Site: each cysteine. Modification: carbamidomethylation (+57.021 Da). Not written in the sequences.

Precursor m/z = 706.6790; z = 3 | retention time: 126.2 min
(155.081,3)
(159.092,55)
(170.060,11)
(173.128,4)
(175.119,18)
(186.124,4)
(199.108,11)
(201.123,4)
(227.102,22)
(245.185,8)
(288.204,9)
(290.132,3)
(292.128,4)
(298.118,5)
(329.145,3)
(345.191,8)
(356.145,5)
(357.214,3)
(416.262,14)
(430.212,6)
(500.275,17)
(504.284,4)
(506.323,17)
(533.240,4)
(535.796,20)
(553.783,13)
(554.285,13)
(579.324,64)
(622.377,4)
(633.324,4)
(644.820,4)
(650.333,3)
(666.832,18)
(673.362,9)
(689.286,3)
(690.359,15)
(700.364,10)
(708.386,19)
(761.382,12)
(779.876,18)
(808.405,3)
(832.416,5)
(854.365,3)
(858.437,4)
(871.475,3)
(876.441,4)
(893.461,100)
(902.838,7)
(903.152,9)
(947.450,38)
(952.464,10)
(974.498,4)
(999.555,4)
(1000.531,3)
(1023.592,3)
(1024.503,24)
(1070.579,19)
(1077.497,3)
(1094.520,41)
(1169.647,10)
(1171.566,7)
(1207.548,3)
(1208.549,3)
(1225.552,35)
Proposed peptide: KVEFEQADFMWQYQLR (confidence 99%)
Mods: none | Chemical formula: C98H140N24O27S | Calculated monoisotopic mass: 2117.0040 Da | Precursor error: +5.2 ppm | Bonds covered: 12 of 15 | Protein: Transcription initiation factor TFIID subunit 2 (TAF2, Q6P1X5) | Location: 639-654 | Residues the ladder does not order: K1-E3, W11-Q12
Peaks accounted for:
159.092  imm. W
175.119  y1
288.204  y2
292.128  int QY
329.145  int EQA
357.214  b3
416.262  y3
504.284  b4
579.324  y4
633.324  b5
690.359  y5-NH3
761.382  b6
832.416  b7
876.441  y6-NH3
893.461  y6
947.450  b8
1024.503  y7
1077.497  b9-NH3
1094.520  b9
1171.566  y8
1207.548  b10-H2O
1208.549  b10-H2O isotope
1225.552  b10

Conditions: Source organism: Homo sapiens. Experimental condition: strain: HEK293T; material: cells. The proteins underwent trypsin digestion. The fragmentation method was HCD.